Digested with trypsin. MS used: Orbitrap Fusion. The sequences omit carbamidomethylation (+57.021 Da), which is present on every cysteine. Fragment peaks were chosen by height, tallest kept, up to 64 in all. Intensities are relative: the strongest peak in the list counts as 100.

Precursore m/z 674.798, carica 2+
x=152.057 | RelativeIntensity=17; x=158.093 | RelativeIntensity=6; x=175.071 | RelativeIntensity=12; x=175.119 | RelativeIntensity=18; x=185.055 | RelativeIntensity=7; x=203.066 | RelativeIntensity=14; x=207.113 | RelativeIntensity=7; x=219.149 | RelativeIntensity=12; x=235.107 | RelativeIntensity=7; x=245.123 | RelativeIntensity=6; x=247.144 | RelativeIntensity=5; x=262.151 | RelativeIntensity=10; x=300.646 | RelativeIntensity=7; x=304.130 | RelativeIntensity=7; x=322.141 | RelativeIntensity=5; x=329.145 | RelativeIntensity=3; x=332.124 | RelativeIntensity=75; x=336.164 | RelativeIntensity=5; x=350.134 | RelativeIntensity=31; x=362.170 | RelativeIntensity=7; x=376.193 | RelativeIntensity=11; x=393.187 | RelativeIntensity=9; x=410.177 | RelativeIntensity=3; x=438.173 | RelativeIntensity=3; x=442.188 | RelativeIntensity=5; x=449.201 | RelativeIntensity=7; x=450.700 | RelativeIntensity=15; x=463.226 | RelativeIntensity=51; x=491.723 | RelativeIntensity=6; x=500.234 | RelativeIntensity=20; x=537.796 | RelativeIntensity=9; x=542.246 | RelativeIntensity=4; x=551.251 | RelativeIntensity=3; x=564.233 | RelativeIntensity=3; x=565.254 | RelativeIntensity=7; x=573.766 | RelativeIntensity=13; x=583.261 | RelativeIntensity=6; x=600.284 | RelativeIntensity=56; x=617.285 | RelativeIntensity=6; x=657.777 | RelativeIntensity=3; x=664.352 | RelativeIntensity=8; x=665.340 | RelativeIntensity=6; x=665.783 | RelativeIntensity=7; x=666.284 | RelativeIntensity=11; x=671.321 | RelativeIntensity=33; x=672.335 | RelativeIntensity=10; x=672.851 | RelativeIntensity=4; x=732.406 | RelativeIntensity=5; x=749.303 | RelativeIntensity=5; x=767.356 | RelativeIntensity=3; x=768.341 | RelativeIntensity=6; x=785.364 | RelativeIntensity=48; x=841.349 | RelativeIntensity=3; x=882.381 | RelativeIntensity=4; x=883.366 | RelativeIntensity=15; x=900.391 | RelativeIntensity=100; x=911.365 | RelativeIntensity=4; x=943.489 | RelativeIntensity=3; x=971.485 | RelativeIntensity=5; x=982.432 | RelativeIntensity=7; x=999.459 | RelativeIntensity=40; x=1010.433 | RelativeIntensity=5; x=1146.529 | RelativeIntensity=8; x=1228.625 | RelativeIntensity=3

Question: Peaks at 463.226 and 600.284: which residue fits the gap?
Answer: A gap of 137.058 fits histidine (H), residue mass 137.059.

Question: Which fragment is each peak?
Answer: 175.119 -> y1, 262.151 -> y2, 376.193 -> y3, 463.226 -> y4, 600.284 -> y5, 671.321 -> y6, 336.164 -> y6++, 785.364 -> y7, 393.187 -> y7++, 900.391 -> y8, 450.700 -> y8++, 999.459 -> y9, 500.234 -> y9++, 1146.529 -> y10, 573.766 -> y10++, 617.285 -> y11++, 203.066 -> b2, 350.134 -> b3, 449.201 -> b4, 564.233 -> b5, 749.303 -> b7, 158.093 -> y1-NH3, 245.123 -> y2-NH3, 583.261 -> y5-NH3, 767.356 -> y7-H2O, 768.341 -> y7-NH3, 882.381 -> y8-H2O, 883.366 -> y8-NH3, 442.188 -> y8-NH3++, 982.432 -> y9-NH3, 491.723 -> y9-NH3++, 565.254 -> y10-NH3++, 185.055 -> b2-H2O, 332.124 -> b3-H2O, 175.071 -> a2, 322.141 -> a3, 666.284 -> parent-NH3++, 207.113 -> internal SF-CO, 219.149 -> internal FV-CO, 235.107 -> internal SF, 247.144 -> internal FV, 329.145 -> internal VDN, 362.170 -> internal FVD, 410.177 -> internal NAHS, 438.173 -> internal DNAH

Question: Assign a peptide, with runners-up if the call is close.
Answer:
1. DSFVDNAHSNSR (99%)